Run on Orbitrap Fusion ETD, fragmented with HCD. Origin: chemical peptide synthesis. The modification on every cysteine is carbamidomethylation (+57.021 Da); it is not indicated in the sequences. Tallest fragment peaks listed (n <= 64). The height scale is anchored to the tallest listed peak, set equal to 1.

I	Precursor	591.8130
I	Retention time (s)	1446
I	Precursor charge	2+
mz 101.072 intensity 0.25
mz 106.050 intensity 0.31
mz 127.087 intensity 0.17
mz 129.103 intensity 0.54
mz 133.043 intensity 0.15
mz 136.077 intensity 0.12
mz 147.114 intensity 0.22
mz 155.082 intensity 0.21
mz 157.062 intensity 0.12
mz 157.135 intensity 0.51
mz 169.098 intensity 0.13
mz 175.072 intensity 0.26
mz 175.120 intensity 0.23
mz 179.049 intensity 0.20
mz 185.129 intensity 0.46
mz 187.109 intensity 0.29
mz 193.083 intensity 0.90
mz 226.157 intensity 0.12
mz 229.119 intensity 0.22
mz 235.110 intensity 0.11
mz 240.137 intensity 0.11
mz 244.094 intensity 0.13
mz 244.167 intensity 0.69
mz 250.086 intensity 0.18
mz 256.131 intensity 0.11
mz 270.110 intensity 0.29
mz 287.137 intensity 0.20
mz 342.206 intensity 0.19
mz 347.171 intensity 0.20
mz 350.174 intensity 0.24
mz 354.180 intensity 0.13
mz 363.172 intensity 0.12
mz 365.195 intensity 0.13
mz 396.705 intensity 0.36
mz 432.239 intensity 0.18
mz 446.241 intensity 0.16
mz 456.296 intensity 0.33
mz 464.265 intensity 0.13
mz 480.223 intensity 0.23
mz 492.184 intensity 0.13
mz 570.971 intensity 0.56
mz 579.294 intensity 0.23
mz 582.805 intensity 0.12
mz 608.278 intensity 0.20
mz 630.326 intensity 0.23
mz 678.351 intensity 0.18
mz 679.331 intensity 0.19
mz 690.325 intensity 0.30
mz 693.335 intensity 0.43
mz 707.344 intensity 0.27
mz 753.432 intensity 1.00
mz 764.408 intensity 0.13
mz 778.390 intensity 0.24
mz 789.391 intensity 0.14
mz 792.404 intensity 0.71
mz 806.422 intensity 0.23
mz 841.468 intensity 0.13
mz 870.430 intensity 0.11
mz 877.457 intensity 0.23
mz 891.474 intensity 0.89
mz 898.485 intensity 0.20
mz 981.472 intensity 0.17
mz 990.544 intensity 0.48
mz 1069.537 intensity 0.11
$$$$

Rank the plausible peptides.
LAQDGAHVVVSS
Probability correct: 99%
Could also be: none in contention

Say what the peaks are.
193.083 y2, 891.474 b9, 792.404 b8, 157.135 a2, 990.544 b10, 185.129 b2, 693.335 b7, 396.705 b8²⁺, 106.050 y1, 175.072 y2-H2O, 101.072 Imm-Q, 347.171 b7²⁺, 981.472 y10-NH3, 446.241 b9²⁺, 365.195 internal-GAHV, 764.408 a8, 244.094 internal-DGA, 582.805 prec-H2O²⁺, 1069.537 y11, 870.430 y9